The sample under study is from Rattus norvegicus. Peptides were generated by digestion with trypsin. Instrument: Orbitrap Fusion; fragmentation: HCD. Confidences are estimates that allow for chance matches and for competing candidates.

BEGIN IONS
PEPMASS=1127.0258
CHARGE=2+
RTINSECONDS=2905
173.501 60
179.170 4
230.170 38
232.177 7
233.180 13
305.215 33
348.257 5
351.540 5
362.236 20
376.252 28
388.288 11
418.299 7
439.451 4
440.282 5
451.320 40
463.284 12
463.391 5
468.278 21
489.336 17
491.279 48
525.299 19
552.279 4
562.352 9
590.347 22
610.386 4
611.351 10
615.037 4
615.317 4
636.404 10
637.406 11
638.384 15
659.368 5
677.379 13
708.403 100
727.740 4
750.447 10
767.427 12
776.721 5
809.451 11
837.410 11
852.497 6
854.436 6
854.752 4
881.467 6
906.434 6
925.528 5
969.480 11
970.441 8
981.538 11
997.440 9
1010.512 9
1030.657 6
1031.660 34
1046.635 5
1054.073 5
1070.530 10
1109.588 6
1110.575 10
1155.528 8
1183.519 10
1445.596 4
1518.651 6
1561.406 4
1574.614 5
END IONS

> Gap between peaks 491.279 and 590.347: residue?
The two peaks differ by 99.068; this matches valine (V), residue mass 99.068.

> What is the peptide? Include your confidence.
(tmtpro)-GEVSC(cam)C(cam)WTC(cam)TPC(cam)K(tmtpro) - 99%

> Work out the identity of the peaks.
{"y1+": 451.320, "y2+": 611.351, "y3+": 708.403, "y4+": 809.451, "y5+": 969.480, "y6+": 1070.530, "b1+": 362.236, "b2+": 491.279, "b3+": 590.347, "b4+": 677.379, "b5+": 837.410, "b6+": 997.440, "b7+": 1183.519, "b4-H2O+": 659.368, "a2+": 463.284, "a3+": 562.352, "a7+": 1155.528, "whole tag": 305.215}

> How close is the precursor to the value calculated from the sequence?
The m/z should be 1127.0245 in theory, so the error is +1.2 ppm.